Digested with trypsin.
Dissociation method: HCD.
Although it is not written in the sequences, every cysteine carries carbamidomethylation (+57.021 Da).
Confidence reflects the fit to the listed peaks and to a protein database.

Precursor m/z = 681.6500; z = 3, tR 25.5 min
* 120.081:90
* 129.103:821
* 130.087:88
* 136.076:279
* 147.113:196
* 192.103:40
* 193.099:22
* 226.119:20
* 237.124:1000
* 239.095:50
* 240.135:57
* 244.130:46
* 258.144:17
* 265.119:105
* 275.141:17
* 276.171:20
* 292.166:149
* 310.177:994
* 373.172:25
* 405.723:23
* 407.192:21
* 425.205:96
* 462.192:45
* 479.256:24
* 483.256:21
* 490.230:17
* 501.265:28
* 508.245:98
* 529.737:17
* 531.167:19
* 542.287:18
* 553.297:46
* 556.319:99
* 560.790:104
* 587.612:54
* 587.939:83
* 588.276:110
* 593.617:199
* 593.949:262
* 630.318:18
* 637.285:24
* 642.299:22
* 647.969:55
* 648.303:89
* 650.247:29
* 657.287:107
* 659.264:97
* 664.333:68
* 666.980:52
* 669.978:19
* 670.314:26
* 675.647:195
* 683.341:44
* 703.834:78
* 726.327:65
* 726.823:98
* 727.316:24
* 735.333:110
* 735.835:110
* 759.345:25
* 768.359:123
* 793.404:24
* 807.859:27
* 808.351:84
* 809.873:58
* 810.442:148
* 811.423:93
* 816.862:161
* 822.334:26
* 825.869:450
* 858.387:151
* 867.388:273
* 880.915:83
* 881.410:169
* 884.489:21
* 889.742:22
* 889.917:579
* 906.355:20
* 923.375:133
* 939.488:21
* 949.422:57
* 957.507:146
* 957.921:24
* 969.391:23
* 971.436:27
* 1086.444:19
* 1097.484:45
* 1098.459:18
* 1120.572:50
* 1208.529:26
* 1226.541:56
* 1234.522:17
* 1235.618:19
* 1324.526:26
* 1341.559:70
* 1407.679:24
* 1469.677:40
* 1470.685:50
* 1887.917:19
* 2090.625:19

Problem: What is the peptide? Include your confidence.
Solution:
1) TYKDEGNDYFKEKDYK [firm]

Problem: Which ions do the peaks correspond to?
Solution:
a(2)+: 237.124
y(2)+: 310.177
y(1)-H2O+: 129.103
y(14)++: 889.917
y(13)++: 825.869
imm Y: 136.076
b(14)++: 867.388
y(14)+++ isotope: 593.949
y(14)+++: 593.617
y(1)+: 147.113
precursor-H2O+++: 675.647
y(14)-NH3++: 881.410
y(13)-H2O++: 816.862
b(14)-H2O++: 858.387
y(2)-H2O+: 292.166
y(6)+: 810.442
y(7)+: 957.507
b(8)+: 923.375
y(12)++: 768.359
b(2)+: 265.119
y(8)++: 560.790
b(4)+: 508.245
y(3)+: 425.205
imm F: 120.081
y(15)+++ isotope: 648.303
y(1)-NH3+: 130.087
b(7)+: 808.351
y(14)-H2O++: 880.915
y(11)++: 703.834
y(5)-H2O+: 664.333
b(13)++: 809.873
int KE-H2O: 240.135
y(15)+++: 647.969
y(8)+: 1120.572
y(4)+: 553.297
int KD: 244.130
b(8)++: 462.192
int KEKD: 501.265
int KDE: 373.172
y(12)-H2O++: 759.345
y(6)-NH3+: 793.404
b(5)+: 637.285
y(7)++: 479.256
y(6)++: 405.723
y(3)-H2O+: 407.192
y(7)-H2O+: 939.488
int FK: 276.171
b(8)-NH3+: 906.355
b(9)+: 1086.444
b(4)-H2O+: 490.230
int KE: 258.144